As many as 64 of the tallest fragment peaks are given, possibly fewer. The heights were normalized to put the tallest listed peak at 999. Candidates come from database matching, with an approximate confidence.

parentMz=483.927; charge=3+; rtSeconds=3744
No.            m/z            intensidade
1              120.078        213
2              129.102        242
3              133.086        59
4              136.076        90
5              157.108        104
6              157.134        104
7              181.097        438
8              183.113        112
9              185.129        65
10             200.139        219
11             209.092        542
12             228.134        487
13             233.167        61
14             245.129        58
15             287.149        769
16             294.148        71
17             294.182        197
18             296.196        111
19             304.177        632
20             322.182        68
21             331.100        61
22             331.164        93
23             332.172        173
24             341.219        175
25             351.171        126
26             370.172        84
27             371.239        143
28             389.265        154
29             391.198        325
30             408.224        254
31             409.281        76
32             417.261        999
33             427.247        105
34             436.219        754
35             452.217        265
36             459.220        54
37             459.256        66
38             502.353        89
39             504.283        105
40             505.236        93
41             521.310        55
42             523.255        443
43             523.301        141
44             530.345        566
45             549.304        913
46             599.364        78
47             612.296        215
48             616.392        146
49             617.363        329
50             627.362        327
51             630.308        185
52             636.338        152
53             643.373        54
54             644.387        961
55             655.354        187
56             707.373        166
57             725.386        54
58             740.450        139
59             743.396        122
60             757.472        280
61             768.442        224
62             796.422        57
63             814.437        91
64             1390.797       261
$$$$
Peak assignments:
- y2, 294.148
- y3, 351.171
- y4, 452.217
- y5, 523.255
- y6, 636.338
- y7, 707.373
- b7, 630.308
- b8, 743.396
- b9, 814.437
- y5-CH4SO, 459.256
- y5-H2O, 505.236
- y7-CH4SO, 643.373
- b7-H2O, 612.296
- b8-H2O, 725.386
- b9-H2O, 796.422
What it could be:
1. TGALESAIAIATGKM(ox) | 0.90
PTMs: oxidation on M15
Molecular formula: C61H108N16O22S
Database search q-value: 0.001
Source protein: Pro-cathepsin H (CTSH, P09668)
Position in protein: 147-161
Species: Homo sapiens
Order not fixed by the main ion series: T1-A7, K14-M15

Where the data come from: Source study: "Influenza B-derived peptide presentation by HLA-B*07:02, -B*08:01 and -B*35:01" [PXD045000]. Sample organism: Homo sapiens. Experimental condition: strain: C1R.B*35:01; material: B-lymphoblastoid cells; genotype: transfected with HLA-B*35:01; treatment: uninfected; extract: HLA class I peptides immunopurified with W6/32 antibody; fraction: pool 4. The spectra come from peptides that were not subjected to protease digestion. Instrument used: Q Exactive.